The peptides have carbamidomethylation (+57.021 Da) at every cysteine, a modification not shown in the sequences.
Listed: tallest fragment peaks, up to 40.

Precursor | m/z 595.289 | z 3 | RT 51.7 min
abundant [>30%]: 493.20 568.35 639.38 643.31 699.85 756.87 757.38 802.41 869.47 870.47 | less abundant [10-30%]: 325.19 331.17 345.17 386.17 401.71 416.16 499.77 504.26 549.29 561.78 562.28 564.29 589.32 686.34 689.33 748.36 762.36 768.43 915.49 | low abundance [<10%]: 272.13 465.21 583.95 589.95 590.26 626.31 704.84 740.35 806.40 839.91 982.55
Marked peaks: 549.29 -> y4, 686.34 -> y5, 757.38 -> y6, 870.47 -> y7, 504.26 -> y8++, 561.78 -> y9++, 643.31 -> y10++, 699.85 -> y11++, 756.87 -> y12++, 806.40 -> y13++, 272.13 -> b3, 386.17 -> b4, 740.35 -> y6-NH3, 748.36 -> y12-NH3++, 416.16 -> internal YDH, 562.28 -> y9++ 13C
Peptide call: DGVNLYDHLAHCITR
Conf.: 0.99
Other possibilities: -
PTMs: only the fixed ones; Molecular formula: C76H118N24O24S; Theoretical neutral mass: 1782.8472 Da; Intensity explained: 52%; Bond coverage: 10 of 14; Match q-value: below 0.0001

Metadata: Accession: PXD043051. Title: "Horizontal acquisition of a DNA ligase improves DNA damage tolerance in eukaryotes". Source organism: Adineta vaga. Recorded for this sample: material: whole animal soluble protein extract. enzyme=trypsin. Instrument for these spectra: timsTOF Pro.